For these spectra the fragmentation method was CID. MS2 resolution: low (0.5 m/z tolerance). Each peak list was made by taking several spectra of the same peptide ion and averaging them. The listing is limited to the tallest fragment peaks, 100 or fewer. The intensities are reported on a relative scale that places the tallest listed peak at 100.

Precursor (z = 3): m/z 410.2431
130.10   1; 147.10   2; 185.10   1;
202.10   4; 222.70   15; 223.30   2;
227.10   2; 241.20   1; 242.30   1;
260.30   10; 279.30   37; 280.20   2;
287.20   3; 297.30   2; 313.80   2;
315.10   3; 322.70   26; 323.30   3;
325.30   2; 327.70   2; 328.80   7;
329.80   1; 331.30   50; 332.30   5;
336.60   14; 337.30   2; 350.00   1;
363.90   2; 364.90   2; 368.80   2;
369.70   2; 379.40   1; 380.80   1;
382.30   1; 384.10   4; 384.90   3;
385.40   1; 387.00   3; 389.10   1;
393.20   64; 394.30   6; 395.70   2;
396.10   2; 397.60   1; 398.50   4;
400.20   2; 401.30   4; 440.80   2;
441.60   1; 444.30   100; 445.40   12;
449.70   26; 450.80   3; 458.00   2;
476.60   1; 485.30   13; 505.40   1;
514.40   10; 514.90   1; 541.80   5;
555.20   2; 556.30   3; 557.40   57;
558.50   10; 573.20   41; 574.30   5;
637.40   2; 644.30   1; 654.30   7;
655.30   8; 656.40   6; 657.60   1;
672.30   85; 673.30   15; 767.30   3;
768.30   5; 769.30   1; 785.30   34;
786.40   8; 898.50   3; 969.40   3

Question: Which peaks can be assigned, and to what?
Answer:
y2 +LK 260.30
y3 +A 331.30
y4 +L 444.30
y5 +L 557.40
y5++ 279.30
y6++ +V 328.80
y9++ +IEE 514.40
b2 +SN 202.10
b3 +I 315.10
b5 +EE 573.20
b6 +V 672.30
b6++ 336.60
b8 +LL 898.50
b8++ 449.70
b9 +A 969.40
b9++ 485.30
b10++ +L 541.80
b5-H2O 555.20
b6-H2O 654.30
b6-NH3 655.30
y4++ or b4++ 222.70
y7++ or b7++ 393.20
b7 or y7 785.30
y4 isotope 445.40
y5 isotope 558.50
b5 isotope 574.30
b6 isotope 673.30

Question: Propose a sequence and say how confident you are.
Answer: SNIEEVLLALK
Assignment confidence: 99%